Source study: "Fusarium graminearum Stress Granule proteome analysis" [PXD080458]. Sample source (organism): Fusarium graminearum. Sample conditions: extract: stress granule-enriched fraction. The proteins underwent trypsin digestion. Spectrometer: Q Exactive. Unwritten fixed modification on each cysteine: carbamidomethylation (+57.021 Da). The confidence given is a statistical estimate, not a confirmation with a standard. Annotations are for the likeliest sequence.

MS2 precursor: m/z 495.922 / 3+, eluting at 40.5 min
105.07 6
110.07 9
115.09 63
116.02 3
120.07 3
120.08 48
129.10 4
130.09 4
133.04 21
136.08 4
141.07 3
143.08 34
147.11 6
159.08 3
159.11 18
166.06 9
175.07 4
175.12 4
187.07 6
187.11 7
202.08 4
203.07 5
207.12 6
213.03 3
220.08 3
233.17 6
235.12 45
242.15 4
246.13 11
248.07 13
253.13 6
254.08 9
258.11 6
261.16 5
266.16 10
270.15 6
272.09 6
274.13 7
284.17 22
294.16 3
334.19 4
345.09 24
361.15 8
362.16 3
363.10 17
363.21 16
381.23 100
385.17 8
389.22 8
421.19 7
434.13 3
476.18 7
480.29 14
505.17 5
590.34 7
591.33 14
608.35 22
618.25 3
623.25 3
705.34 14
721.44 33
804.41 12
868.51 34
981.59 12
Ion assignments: 147.11 = y1 +K | 284.17 = y2 +H | 381.23 = y3 +P | 480.29 = y4 +V | 608.35 = y5 +Q | 721.44 = y6 +I | 868.51 = y7 +F | 981.59 = y8 +L | 143.08 = b2 +AA | 258.11 = b3 +D | 505.17 = b5 +SC | 129.10 = y1-H2O | 130.09 = y1-NH3 | 266.16 = y2-H2O | 363.21 = y3-H2O | 591.33 = y5-NH3 | 115.09 = a2 | 159.08 = int(AD-CO) | 175.07 = int(DS-CO) | 187.07 = int(AD) | 203.07 = int(DS) | 207.12 = int(PH-CO) | 220.08 = int(SC-CO) | 233.17 = int(LF-CO) | 235.12 = int(PH) | 242.15 = int(IQ) | 248.07 = int(SC) | 261.16 = int(LF) | 334.19 = int(VPH) | 345.09 = int(DSC-H2O) | 361.15 = int(SCL) | 363.10 = int(DSC) | 389.22 = int(FIQ) | 421.19 = int(CLF) | 434.13 = int(ADSC) | 476.18 = int(DSCL) | 110.07 = Imm-H | 120.08 = Imm-F | 133.04 = Imm-C(cam)
Suggested sequence: AADSCLFIQVPHK
How sure: firm, 99%
Mods: only the fixed ones; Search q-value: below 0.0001; From protein: Eukaryotic translation initiation factor 3 subunit F (FUG_LOCUS35227, A0A2H3FKM3); Location: 177-189; Neutral mass: 1484.744 Da; Stretches of unproven order: S4-C5